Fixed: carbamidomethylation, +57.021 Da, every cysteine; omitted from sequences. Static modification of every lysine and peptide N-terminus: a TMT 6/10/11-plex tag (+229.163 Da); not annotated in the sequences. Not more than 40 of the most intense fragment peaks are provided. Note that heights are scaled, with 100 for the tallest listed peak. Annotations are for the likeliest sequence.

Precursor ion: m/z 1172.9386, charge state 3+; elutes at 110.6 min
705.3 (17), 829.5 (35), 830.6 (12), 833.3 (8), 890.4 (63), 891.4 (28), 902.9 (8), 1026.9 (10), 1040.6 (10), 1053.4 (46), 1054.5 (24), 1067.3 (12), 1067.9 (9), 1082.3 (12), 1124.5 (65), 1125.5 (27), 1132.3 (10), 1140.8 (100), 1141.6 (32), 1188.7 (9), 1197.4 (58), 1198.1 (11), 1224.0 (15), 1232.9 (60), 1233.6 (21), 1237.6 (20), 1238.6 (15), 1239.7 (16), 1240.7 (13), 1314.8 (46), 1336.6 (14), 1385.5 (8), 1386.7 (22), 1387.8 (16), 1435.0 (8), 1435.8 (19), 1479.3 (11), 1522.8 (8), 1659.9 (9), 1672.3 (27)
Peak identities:
705.3 y(7)
829.5 b(6)
830.6 b(6)+i
833.3 y(8)
890.4 y(9)
891.4 y(9)+i
902.9 b(15)-H2O²⁺
1026.9 b(17)²⁺
1053.4 y(10)
1054.5 y(10)+i
1082.3 b(18)-H2O²⁺
1124.5 y(11)
1125.5 y(11)+i
1140.8 b(19)²⁺
1197.4 b(20)²⁺
1232.9 b(21)²⁺
1237.6 y(12)
1238.6 y(12)+i
1239.7 y(23)²⁺ or b(10)
1336.6 y(13)
1659.9 b(14)
Interpretation: ELQAGTPLSLFGDTYETQVIAYGQGSSEGLR, probability 90%
Molecular formula: C152[13C]4H243N38[15N]O53; Precursor mass error: +9.0 ppm; Matched intensity: 68%; Backbone bonds with an ion: 10 of 30; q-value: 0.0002; Source protein: 3-hydroxyanthranilate 3,4-dioxygenase (HAAO, P46952); Protein's organism: Homo sapiens; Precursor neutral mass: 3515.794 Da; Order not shown by the fragments: E1-T6, P7-T14, Y15-T17, G25-R31

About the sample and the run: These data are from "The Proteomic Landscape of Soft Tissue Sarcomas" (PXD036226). The sample material stems from Homo sapiens. Proteomic profiling of formalin-fixed paraffin-embedded tumour specimens from 321 soft tissue sarcoma patients across 11 histological subtypes, to find molecular subgroups and prognostic signatures. Samples were multiplexed with TMT 11-plex alongside a pooled reference channel and fractionated, so each run holds a mix of patients. Conditions of this sample: material: formalin-fixed paraffin-embedded tumour tissue; clinical group: soft tissue sarcoma; mixed: 10 sarcoma patient samples plus pooled reference; fraction: high-pH fraction 05. Protease: trypsin. The peptide ions were fragmented by CID; the mass spectrometer was Orbitrap Fusion Lumos. Fragment m/z values are accurate only to about 0.5.